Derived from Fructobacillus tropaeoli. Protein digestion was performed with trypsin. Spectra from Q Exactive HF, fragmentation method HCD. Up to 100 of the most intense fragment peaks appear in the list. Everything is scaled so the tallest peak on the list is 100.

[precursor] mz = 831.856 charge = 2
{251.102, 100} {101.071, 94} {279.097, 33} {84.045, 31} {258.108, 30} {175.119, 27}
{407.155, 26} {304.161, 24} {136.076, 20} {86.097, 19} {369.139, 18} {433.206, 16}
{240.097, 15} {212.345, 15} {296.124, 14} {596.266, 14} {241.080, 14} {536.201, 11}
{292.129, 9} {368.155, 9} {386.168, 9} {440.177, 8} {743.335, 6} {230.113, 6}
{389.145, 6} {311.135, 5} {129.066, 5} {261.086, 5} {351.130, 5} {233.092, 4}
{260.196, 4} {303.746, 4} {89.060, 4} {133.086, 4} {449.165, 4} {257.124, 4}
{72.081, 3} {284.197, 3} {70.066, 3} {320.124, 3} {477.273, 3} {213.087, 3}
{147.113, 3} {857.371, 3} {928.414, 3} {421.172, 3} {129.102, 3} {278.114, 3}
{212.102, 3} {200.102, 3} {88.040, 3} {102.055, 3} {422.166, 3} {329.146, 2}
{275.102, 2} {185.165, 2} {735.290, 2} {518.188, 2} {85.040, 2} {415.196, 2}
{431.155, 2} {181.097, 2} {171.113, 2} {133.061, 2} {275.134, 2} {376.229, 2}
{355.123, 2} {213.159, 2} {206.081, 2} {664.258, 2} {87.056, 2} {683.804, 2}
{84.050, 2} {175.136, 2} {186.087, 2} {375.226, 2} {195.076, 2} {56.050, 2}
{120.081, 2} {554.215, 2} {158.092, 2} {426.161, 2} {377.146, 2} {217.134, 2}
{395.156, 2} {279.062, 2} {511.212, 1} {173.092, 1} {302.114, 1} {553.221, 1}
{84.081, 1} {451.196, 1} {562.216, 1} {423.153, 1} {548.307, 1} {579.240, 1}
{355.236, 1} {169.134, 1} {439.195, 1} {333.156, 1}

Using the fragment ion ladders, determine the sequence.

Converting the precursor at m/z 831.856 (2+) to neutral mass gives 1661.697 Da.

We read the y series from the C-terminus, starting from water plus a proton (19.018):
y1 175.119: +156.101 = R
y2 304.161: +129.042 = E
y3 433.206: +129.045 = E
y4 596.266: +163.060 = Y
y5 743.335: +147.069 = F
y6 857.371: +114.036 = N
y7 928.414: +71.043 = A
From the last y ion up to MH+: 734.29 = a stretch that the mass alone does not identify

Here is the b series, read from the N-terminus and starting from a proton (1.007):
b2 279.097: +278.090 = possibly D + Y, or F + M, or M + M(+15.99) (order not shown)
b3 407.155: +128.058 = Q
b4 536.201: +129.046 = E
b5 664.258: +128.057 = Q
b6 735.290: +71.032 = A

What the steps support is <278.090>QEQAANFYEER; they leave the rest open.

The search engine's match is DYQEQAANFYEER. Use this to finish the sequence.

278.090 Da is DY, whose residues add up to 278.090.
Calculated mass 1661.696 Da; observed 1661.697 Da.

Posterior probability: 99%
Fragment assignments: 84.045 -> E-H2O immonium | 87.056 -> N immonium | 88.040 -> a1 | 101.071 -> Q immonium | 102.055 -> E immonium | 120.081 -> F immonium | 136.076 -> Y immonium | 158.092 -> y1-NH3 | 175.119 -> y1 | 186.087 -> internal AN | 200.102 -> internal QA | 230.113 -> internal QE-CO | 240.097 -> internal QE-H2O | 251.102 -> a2 | 257.124 -> internal AAN | 258.108 -> internal QE | 261.086 -> b2-H2O | 279.097 -> b2 | 292.129 -> internal YQ | 304.161 -> y2 | 311.135 -> internal EQA-H2O | 329.146 -> internal EQA | 333.156 -> internal ANF | 368.155 -> internal QEQ-H2O | 386.168 -> internal QEQ | 389.145 -> b3-H2O | 407.155 -> b3 | 415.196 -> y3-H2O | 421.172 -> internal YQE | 433.206 -> y3 | 440.177 -> internal FYE | 518.188 -> b4-H2O | 536.201 -> b4 | 579.240 -> y4-NH3 | 596.266 -> y4 | 664.258 -> b5 | 683.804 -> y11-H2O 2+ | 735.290 -> b6 | 743.335 -> y5 | 857.371 -> y6 | 928.414 -> y7